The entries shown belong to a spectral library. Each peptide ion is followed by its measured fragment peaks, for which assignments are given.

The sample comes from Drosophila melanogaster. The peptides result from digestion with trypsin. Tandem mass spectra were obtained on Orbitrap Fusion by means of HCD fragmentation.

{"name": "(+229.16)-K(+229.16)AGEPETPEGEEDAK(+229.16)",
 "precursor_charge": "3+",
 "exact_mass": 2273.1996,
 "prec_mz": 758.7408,
 "masses": [199.11, 227.10, 230.17, 284.12, 328.15, 358.25, 376.27, 408.77, 422.77, 447.31, 471.29, 521.82, 535.82, 552.27, 552.77, 562.34, 564.32, 572.34, 577.33, 586.34, 587.43, 658.47, 687.40, 691.38, 699.39, 699.89, 715.49, 753.07, 816.53, 820.42, 844.53, 877.44, 1006.49, 1042.63, 1059.04, 1070.62, 1103.54, 1143.67, 1171.67, 1431.68],
 "heights": [406, 431, 538, 161, 137, 147, 372, 468, 694, 918, 322, 577, 1000, 114, 197, 384, 134, 318, 212, 419, 234, 113, 97, 348, 108, 120, 122, 168, 283, 135, 621, 667, 231, 138, 113, 255, 621, 116, 155, 101],
 "ann": ["TP internal", "EP internal", "whole tag", "GEP internal", "PET internal", "b3^2", "y1", "", "b4^2", "y2", "b5^2", "", "b6^2", "y8^2", "", "y3", "", "", "b7-H2O^2", "b7^2", "b1", "b2", "", "y4", "b9^2", "b9^2 M+1", "b3", "", "a4", "y5", "b4", "y6", "y7", "a6", "", "b6", "y8", "a7", "b7", ""]}
Certainty: near certain, 99%

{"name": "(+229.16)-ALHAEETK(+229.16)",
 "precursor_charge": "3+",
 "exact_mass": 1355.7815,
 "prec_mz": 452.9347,
 "masses": [110.07, 110.38, 121.05, 141.36, 153.42, 160.63, 170.32, 175.86, 227.96, 230.17, 262.18, 273.21, 276.18, 276.68, 301.21, 363.92, 367.23, 376.27, 376.90, 382.21, 386.30, 413.89, 414.29, 477.32, 527.21, 551.35, 553.85, 584.40, 606.37, 677.37, 717.40, 735.41, 1051.37, 1082.96, 1095.87, 1132.79, 1310.19],
 "heights": [1000, 62, 62, 67, 60, 61, 60, 68, 220, 220, 135, 74, 249, 391, 233, 63, 73, 131, 81, 119, 114, 67, 487, 159, 78, 81, 72, 72, 226, 80, 71, 107, 75, 79, 65, 85, 72],
 "ann": ["immonium H", "", "", "", "", "", "", "", "", "whole tag", "", "a1", "b3^2", "", "b1", "", "", "y1", "", "", "a2", "", "b2", "y2", "", "b3", "", "", "y3", "", "y4-H2O", "y4", "", "", "", "", ""]}
Certainty: near certain, 99%